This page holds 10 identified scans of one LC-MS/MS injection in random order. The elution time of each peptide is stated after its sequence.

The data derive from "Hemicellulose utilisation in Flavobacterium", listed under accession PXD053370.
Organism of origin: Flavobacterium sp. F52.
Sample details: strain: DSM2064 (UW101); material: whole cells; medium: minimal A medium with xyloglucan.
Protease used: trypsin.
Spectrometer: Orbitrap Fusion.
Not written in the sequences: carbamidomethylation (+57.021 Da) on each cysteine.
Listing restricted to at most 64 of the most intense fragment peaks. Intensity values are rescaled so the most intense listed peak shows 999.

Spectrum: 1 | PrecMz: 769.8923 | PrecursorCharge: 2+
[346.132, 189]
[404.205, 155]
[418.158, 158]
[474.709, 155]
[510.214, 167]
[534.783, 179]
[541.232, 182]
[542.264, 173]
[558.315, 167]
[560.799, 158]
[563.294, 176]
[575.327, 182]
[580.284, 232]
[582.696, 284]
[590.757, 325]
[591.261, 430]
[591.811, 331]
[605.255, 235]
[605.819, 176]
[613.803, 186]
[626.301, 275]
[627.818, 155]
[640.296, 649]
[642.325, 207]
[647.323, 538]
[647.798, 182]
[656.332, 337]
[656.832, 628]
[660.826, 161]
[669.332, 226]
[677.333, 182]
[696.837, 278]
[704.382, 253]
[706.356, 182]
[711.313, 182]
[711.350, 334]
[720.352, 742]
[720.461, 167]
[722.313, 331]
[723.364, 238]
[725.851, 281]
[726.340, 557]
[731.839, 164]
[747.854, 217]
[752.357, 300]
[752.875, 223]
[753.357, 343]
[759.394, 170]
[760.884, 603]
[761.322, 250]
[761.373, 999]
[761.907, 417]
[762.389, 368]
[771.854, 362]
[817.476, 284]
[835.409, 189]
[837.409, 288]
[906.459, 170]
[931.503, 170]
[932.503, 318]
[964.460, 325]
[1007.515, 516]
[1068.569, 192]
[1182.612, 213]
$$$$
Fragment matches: precursor-NH3²⁺ 761.373, y13²⁺ 720.352, b12²⁺ 640.296, precursor-H2O²⁺ 760.884, y12-H2O²⁺ 647.323, b6-NH3 591.261, y12²⁺ 656.332, y13-H2O²⁺ 711.350, y11²⁺ 591.811, b7 722.313, b11²⁺ 590.757, b9 964.460, y7 817.476, b13²⁺ 696.837, y6 704.382, y11 1182.612, y9 1068.569, b8 835.409, y9²⁺ 534.783, y10²⁺ 563.294, y8 931.503, y5-NH3 558.315
Call: VQEGGHNIETDVIK
Posterior probability: 99%
Probable co-eluting peptide: SNSELTFNPDGTKK, charge 2, m/z 769.38; its peaks: b4 418.158, y7 759.394, y8 906.459, y9 1007.515
tR = 19.0 min

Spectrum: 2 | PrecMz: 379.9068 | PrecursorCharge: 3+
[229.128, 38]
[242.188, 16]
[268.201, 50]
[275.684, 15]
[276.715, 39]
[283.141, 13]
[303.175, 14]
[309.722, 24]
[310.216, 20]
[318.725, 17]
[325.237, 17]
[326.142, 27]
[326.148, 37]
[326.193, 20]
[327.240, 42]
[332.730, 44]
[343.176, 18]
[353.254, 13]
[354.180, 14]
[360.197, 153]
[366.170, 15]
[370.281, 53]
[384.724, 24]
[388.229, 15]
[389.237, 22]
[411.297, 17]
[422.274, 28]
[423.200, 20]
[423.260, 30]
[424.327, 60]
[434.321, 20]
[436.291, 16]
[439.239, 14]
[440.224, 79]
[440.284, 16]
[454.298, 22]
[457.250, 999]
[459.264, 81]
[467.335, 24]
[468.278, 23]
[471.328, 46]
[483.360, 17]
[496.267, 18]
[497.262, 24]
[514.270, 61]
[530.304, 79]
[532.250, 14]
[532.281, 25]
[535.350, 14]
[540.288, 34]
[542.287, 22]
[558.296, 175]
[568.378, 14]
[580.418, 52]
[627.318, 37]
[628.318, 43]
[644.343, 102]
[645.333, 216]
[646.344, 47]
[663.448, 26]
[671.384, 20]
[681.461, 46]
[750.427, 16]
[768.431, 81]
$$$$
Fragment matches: y4 457.250, y5 558.296, y3 360.197, y7 768.431, y4-NH3 440.224, b3 370.281, b5 580.418, b6 681.461, y4²⁺ 229.128, y5-H2O 540.288, b6-H2O 663.448, b4 467.335, y7²⁺ 384.724, y6 671.384, y3-NH3 343.176, b2 242.188, y7-H2O 750.427, int(KPIT) 440.284, y4-H2O 439.239, y2 303.175, int(PGQ) 283.141, b3-NH3 353.254
Call: KLKPITPGQR
Posterior probability: 99%
Probable co-eluting peptide: INAAVNR, charge 2, m/z 379.22; its peaks: y3 388.229, y4 459.264, y5 530.304, y6 644.343
tR = 11.6 min

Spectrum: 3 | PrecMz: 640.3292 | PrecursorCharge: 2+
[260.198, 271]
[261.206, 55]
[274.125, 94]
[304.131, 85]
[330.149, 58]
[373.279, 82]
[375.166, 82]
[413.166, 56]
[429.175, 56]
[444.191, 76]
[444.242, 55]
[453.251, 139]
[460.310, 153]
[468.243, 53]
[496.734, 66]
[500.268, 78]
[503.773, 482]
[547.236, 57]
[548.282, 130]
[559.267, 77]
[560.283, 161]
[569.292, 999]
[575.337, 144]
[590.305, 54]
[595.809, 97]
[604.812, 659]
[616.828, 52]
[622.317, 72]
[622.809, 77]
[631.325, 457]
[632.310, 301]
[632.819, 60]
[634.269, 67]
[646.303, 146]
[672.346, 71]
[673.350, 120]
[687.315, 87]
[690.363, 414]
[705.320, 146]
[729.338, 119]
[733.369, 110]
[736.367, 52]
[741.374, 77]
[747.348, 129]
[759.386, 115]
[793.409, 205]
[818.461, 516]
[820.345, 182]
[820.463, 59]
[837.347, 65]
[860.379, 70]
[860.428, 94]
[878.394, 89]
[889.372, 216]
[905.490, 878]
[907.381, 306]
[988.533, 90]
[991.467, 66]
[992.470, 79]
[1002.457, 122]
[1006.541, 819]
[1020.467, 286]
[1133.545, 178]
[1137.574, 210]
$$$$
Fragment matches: y10²⁺ 569.292, y8 905.490, y9 1006.541, y11²⁺ 604.812, y7 818.461, y9²⁺ 503.773, precursor-H2O²⁺ 631.325, y6 690.363, b9 907.381, b10 1020.467, y2 260.198, b9-H2O 889.372, y10 1137.574, b8 820.345, b11 1133.545, y10-H2O²⁺ 560.283, y4 460.310, b7 705.320, y5 575.337, y8²⁺ 453.251, b10-H2O 1002.457, y11-H2O²⁺ 595.809, b3 274.125, y9-H2O 988.533, b7-H2O 687.315, int(AMT) 304.131, b4 375.166, y3 373.279, a10 992.470, b5-H2O 444.191, y6-H2O 672.346, y8-H2O²⁺ 444.242
Call: AAMTSKDDSILK
Posterior probability: 99%
tR = 16.4 min

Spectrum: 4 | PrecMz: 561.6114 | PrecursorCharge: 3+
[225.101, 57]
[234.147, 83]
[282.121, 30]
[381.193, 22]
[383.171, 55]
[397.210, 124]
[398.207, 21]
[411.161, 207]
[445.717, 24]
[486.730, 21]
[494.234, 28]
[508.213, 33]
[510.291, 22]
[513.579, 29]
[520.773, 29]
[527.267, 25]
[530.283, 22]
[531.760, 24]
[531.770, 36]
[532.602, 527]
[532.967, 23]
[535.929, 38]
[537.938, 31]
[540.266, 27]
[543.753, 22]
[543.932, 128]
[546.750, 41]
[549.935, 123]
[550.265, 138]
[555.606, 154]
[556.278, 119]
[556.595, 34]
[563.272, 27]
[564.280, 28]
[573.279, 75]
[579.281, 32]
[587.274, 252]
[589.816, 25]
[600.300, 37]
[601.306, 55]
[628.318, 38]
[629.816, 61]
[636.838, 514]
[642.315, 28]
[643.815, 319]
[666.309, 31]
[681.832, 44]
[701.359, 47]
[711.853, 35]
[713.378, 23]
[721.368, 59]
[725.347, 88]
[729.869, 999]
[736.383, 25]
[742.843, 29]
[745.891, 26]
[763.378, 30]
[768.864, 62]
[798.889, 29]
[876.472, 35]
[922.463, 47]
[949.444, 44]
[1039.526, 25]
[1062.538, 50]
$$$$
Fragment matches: y12²⁺ 729.869, y13³⁺ 532.602, y10²⁺ 636.838, b11²⁺ 643.815, b10²⁺ 587.274, b4 411.161, precursor-H2O³⁺ 555.606, int(WLYS) 550.265, y3 397.210, b12²⁺ 725.347, y2 234.147, b13²⁺ 768.864, b2 225.101, y11²⁺ 701.359, y7 922.463, b5 508.213, b3 282.121, b9²⁺ 494.234, y4 510.291
Call: SHGEPPREPWLYSK
Posterior probability: 99%
tR = 21.0 min

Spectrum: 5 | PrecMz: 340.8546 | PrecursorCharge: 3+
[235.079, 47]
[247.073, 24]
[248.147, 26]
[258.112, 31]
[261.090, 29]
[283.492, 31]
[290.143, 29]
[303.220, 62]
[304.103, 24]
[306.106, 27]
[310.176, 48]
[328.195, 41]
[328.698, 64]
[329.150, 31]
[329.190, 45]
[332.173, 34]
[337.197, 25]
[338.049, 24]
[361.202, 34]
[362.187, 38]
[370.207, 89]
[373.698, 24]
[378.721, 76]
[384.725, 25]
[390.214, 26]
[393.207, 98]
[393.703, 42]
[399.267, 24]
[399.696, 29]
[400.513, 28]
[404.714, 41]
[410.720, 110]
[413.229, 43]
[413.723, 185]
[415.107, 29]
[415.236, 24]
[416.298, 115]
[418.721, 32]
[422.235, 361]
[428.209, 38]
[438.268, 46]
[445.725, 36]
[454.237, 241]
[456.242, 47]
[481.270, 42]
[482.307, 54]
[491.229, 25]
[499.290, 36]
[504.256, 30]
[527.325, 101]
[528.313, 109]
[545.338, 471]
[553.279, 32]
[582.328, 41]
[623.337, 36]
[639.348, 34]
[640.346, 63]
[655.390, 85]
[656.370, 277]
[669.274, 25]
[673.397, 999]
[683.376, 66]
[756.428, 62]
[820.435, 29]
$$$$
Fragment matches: y5 673.397, y4 545.338, y7-CH4SO²⁺ 422.235, y5-NH3 656.370, y7²⁺ 454.237, y3 416.298, y6²⁺ 410.720, y4-NH3 528.313, y4-H2O 527.325, y5-H2O 655.390, y6-CH4SO²⁺ 378.721, y5-H2O²⁺ 328.195, int(QEIK) 499.290, y7-NH3²⁺ 445.725, y6 820.435, y3-NH3 399.267
Call: LSM(ox)QEIKR
Posterior probability: 99%
tR = 11.4 min

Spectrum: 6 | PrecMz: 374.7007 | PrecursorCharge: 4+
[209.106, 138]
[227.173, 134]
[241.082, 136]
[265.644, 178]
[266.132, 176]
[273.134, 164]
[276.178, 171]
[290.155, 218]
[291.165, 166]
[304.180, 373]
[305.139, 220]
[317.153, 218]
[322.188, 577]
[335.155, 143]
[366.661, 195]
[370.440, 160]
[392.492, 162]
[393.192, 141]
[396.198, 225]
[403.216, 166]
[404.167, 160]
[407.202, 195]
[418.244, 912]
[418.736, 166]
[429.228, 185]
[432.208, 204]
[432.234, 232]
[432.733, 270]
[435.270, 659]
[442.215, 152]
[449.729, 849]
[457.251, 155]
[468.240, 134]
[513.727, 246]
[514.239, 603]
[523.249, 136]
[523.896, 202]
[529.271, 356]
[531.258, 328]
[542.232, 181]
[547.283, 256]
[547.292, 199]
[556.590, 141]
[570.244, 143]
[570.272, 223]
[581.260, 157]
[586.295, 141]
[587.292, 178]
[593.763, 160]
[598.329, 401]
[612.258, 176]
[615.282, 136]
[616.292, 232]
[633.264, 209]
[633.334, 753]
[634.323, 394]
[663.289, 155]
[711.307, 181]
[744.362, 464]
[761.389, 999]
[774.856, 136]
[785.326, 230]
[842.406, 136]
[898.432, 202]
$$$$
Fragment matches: y6 761.389, y3 418.244, y7²⁺ 449.729, y5 633.334, b4 435.270, b3 322.188, y6-NH3 744.362, b5 598.329, b3-H2O 304.180, y4-NH3 529.271, y8²⁺ 531.258, b7²⁺ 432.234, y7 898.432, precursor-NH3⁴⁺ 370.440, b2 209.106
Call: HAILYHQSQKDR
Posterior probability: 99%
tR = 10.2 min

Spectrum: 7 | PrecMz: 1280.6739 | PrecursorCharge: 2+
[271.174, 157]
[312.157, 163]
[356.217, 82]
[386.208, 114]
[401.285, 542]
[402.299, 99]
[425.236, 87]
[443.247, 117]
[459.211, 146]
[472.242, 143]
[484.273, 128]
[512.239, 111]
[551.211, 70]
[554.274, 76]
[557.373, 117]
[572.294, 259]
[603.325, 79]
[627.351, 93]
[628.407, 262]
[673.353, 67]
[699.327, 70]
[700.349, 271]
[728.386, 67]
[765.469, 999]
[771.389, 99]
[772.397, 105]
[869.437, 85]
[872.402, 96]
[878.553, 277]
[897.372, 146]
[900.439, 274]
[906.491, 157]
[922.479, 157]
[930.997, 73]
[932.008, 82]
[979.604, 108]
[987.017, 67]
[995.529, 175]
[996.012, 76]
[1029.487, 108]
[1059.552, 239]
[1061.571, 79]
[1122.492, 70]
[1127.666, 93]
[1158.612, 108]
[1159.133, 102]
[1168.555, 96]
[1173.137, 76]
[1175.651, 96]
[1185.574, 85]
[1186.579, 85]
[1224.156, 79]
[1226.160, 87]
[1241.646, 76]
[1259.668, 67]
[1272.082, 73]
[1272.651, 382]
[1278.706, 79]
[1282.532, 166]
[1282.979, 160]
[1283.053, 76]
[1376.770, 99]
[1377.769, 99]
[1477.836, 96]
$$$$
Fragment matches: y7 765.469, y3 401.285, y8 878.553, b8 900.439, b6 700.349, y6 628.407, b5 572.294, y19²⁺ 1059.552, b3-H2O 312.157, y2-NH3 271.174, y17-NH3²⁺ 922.479, int(LIEQ) 484.273, b4 443.247, y5 557.373, y9 979.604, b7 771.389, y12 1376.770, y12 iso1 1377.769, b4-H2O 425.236, int(LIE) 356.217, b5-H2O 554.274, y17²⁺ 930.997
Call: DTLIEQAEQGVSYFTIHAGVLLR
Posterior probability: 99%
tR = 46.9 min

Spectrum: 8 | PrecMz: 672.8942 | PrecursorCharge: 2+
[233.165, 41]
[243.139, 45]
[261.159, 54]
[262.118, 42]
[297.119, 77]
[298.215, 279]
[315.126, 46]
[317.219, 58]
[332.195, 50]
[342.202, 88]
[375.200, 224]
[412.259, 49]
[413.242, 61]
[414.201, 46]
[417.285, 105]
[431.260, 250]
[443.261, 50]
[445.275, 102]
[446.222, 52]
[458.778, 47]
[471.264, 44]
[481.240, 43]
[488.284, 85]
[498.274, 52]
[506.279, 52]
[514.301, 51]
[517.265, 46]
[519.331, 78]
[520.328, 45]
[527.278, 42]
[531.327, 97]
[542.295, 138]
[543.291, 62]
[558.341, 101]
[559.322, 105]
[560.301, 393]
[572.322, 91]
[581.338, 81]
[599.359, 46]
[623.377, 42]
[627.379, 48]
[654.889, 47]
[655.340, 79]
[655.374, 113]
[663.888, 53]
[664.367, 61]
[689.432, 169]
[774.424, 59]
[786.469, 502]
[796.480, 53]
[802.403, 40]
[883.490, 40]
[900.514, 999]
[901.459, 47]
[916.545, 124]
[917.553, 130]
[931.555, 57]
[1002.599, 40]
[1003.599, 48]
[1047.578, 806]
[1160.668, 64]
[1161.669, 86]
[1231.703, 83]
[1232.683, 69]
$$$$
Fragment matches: y8 900.514, y9 1047.578, y7 786.469, y5 560.301, b3 298.215, y4 431.260, int(LFN) 375.200, b5-NH3 542.295, b6-NH3 655.374, b5 559.322, a4 417.285, b4 445.275, a5 531.327, y10-NH3²⁺ 572.322, y10 iso1 1161.669, int(LFNI) 488.284, y11 1231.703, int(ENA-H2O) 297.119, y10 1160.668, y3 317.219, int(LF) 261.159, precursor-H2O²⁺ 663.888, int(ALF) 332.195, int(ENA) 315.126, int(FN) 262.118, int(LF-CO) 233.165, y8-NH3 883.490
Call: IALFNIIENAVK
Posterior probability: 99%
tR = 44.8 min

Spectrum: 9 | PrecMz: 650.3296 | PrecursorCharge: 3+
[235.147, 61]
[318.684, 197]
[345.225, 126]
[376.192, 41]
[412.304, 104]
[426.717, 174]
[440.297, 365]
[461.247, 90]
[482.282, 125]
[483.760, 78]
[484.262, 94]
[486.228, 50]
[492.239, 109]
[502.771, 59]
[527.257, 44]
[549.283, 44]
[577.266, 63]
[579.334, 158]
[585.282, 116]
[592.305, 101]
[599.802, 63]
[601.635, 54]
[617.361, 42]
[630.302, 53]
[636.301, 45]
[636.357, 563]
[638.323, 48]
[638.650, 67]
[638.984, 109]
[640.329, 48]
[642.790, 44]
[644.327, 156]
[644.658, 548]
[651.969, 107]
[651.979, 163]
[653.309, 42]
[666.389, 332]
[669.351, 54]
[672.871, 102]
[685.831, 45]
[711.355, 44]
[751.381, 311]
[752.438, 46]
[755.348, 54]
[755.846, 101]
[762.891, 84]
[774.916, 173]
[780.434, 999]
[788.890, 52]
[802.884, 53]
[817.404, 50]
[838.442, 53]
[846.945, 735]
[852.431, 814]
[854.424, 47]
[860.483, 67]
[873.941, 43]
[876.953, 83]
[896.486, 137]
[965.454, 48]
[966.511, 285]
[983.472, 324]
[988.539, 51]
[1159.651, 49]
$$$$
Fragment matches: b7 780.434, y8 852.431, y6 636.357, precursor-NH3³⁺ 644.658, b4 440.297, b6 666.389, y9 983.472, y7 751.381, b8 966.511, y6²⁺ 318.684, y8²⁺ 426.717, y5 579.334, precursor-H2O³⁺ 644.327, y3 345.225, y4 482.282, y10²⁺ 585.282, y9²⁺ 492.239, a4 412.304, b8²⁺ iso1 484.262, b8²⁺ 483.760, b10²⁺ 599.802, y13²⁺ 755.348, b14²⁺ 802.884, y9-H2O 965.454, a7 752.438, b12²⁺ 685.831, b9²⁺ 549.283, y7²⁺ 376.192
Call: RLGIPENWMTDGPHGIR
Posterior probability: 99%
tR = 33.2 min

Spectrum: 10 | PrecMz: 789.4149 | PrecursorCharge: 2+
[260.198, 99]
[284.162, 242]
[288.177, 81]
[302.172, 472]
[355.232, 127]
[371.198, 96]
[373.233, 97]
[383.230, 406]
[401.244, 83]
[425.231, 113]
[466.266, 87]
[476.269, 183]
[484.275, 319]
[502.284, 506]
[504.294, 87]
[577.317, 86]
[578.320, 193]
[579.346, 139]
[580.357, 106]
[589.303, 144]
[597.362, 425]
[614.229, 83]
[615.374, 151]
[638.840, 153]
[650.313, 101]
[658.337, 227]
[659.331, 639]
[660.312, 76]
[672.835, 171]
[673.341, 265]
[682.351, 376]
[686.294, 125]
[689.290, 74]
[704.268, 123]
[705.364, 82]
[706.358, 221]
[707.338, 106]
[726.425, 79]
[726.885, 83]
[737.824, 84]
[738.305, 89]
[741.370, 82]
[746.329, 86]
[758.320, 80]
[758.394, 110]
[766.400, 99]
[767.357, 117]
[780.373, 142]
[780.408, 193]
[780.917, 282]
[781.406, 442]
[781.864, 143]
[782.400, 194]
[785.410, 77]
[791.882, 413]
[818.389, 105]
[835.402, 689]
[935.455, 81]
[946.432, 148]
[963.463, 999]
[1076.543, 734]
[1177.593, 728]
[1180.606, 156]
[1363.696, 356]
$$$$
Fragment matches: y8 963.463, y9 1076.543, y10 1177.593, y7 835.402, b5 502.284, b3 302.172, b6-H2O 597.362, b4-H2O 383.230, y12²⁺ 682.351, y12 1363.696, b5-H2O 484.275, precursor-NH3²⁺ 780.917, y12-H2O²⁺ 673.341, b3-H2O 284.162, y6 706.358, precursor-H2O²⁺ 780.408, y4 476.269, y11²⁺ 638.840, b6 615.374, y8-NH3 946.432, y10²⁺ 589.303, y7-NH3 818.389, y2 260.198, y5 577.317, b4 401.244
Call: TISVTLQEETSELK
Posterior probability: 99%
tR = 31.6 min